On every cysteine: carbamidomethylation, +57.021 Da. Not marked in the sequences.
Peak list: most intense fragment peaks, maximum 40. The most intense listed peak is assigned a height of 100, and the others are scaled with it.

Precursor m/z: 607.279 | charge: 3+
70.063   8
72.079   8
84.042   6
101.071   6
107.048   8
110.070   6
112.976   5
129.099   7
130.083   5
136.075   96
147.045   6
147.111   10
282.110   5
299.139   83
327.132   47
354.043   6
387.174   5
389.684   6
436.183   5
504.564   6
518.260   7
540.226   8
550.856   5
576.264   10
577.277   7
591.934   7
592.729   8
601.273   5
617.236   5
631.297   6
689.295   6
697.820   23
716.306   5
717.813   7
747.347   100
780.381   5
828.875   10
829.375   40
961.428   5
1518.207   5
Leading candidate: YYVDEDRPSYQQEK
Probability: 90%
Other contenders: none
Chemical formula: C80H114N20O29
Monoisotopic mass: 1818.8061 Da
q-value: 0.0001
From protein: 2-ketoglutarate ferredoxin oxidoreductase subunit beta (porB, I3R4C0)
Protein's organism: Haloferax mediterranei
Observed mass: 1818.815 Da
Order not fixed by the main ion series: D4-D6, R7-E13
Labelled peaks:
70.063   8 [immonium P]
72.079   8 [immonium V]
84.042   6 [immonium E-H2O]
101.071   6 [immonium Q]
107.048   8 [?]
110.070   6 [?]
112.976   5 [?]
129.099   7 [?]
130.083   5 [y1-NH3]
136.075   96 [immonium Y]
147.045   6 [?]
147.111   10 [y1]
282.110   5 [?]
299.139   83 [a2]
327.132   47 [b2]
354.043   6 [?]
387.174   5 [?]
389.684   6 [?]
436.183   5 [?]
504.564   6 [?]
518.260   7 [y8 2+]
540.226   8 [?]
550.856   5 [?]
576.264   10 [?]
577.277   7 [?]
591.934   7 [?]
592.729   8 [?]
601.273   5 [precursor-H2O 3+]
617.236   5 [?]
631.297   6 [y10-H2O 2+]
689.295   6 [y11-NH3 2+]
697.820   23 [y11 2+]
716.306   5 [?]
717.813   7 [?]
747.347   100 [y12 2+]
780.381   5 [?]
828.875   10 [y13 2+]
829.375   40 [?]
961.428   5 [?]
1518.207   5 [?]

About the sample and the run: The sample is from Haloferax mediterranei ATCC 33500. Experimental condition: strain: R-4 (ATCC 33500); material: membrane fraction (detergent micelles); genotype: wild type; treatment: anaerobic with 50 mM nitrate (denitrifying); time: 6 days anaerobic incubation; medium: 20% salt water with 0.5% yeast extract; extract: Triton X-100 solubilised membrane proteins; method: reversed-phase peptide LC, positive ESI QTOF, Auto MS/MS. The peptides come from proteins digested with trypsin. Fragmentation type: CID.